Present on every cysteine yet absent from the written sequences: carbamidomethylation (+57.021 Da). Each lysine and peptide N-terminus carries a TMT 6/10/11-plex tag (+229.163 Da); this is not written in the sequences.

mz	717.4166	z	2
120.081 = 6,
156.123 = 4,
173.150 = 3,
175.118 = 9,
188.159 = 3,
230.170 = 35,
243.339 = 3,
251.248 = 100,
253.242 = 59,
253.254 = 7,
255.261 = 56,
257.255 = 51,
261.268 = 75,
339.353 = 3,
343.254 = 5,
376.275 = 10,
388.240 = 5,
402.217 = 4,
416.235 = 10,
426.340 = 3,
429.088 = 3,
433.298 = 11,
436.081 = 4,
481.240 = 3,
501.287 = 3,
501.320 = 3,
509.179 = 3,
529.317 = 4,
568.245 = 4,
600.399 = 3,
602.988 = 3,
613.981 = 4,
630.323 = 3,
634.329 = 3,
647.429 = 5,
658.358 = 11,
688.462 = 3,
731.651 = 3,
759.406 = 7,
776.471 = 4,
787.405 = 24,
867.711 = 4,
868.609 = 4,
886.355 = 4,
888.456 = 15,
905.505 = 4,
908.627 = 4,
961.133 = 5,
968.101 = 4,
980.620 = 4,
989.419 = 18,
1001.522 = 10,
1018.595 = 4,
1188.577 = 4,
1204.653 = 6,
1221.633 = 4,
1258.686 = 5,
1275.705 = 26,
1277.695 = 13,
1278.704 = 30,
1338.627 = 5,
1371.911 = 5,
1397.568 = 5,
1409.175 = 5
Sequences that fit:
1. GELEETIGK	99%
Modifications: only the fixed ones; Molecular formula: C57[13C]8H110N12[15N]2O21; Theoretical neutral mass: 1432.8179 Da; Mass error: +0.5 ppm; Explained intensity: 22%; Protein: Dynein heavy chain, axonemal (MGAL_10B063050, A0A8B6DPS1); Species: Mytilus galloprovincialis; Precursor neutral mass: 1432.819 Da; Residues whose order the peaks leave open: G1-E2
Assigned peaks:
230.170  intact tag
376.275  y1
388.240  a2
416.235  b2
433.298  y2
501.287  y7-NH3²⁺
501.320  a3
529.317  b3
647.429  y4
658.358  b4
759.406  a5
776.471  y5
787.405  b5
888.456  b6
905.505  y6
1001.522  b7
1018.595  y7

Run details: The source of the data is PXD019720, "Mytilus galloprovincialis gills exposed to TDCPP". The sample analysed here came from Mytilus galloprovincialis. Recorded for this sample: run type: fraction series; material: gills; mixed conditions: control, solvent control (acetone) and TDCPP 10 µg/L at 7 and 28 days; extract: high pH reversed-phase peptide fraction; fraction: fraction 2. Protease: trypsin. Instrument for these spectra: LTQ Orbitrap Elite.